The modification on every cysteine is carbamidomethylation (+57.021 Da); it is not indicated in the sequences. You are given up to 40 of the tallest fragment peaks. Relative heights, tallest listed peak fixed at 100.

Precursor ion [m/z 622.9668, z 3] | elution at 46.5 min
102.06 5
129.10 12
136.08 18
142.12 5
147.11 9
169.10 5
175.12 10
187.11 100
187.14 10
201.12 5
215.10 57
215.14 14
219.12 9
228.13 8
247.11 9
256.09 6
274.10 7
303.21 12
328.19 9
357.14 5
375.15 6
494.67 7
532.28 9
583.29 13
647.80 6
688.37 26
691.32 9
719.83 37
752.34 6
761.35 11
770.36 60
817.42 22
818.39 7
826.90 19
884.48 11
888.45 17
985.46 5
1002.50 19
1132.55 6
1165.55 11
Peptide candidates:
  DVITGSEYNAEGVNDRK | 99%
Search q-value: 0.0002 | Stretches of unproven order: D1-V2, G12-V13, N14-D15
Annotation:
mz,ion
147.11,y1
303.21,y2
532.28,y4
688.37,y6
817.42,y7
888.45,y8
1002.50,y9
583.29,y10 2+
647.80,y11 2+
691.32,y12 2+
719.83,y13 2+
770.36,y14 2+
826.90,y15 2+
215.10,b2
328.19,b3
129.10,y1-H2O
985.46,y9-NH3
761.35,y14-H2O 2+
187.11,a2
187.14,int IT-CO
215.14,int IT
256.09,int GSE-H2O
274.10,int GSE
375.15,int TGSE
102.06,E immonium
136.08,Y immonium

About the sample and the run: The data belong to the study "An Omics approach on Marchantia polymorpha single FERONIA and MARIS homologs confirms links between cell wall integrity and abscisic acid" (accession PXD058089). The material is from Marchantia polymorpha. Experimental condition: run type: fraction series; material: thallus with rhizoids; pooled conditions: Tak-1, Tak-2, Mpfer-1, Mpmri-1; extract: strong cation exchange fractionation; fraction: SCX fraction 5. Protein cleavage by trypsin. Instrument and fragmentation method: Q Exactive Plus, HCD.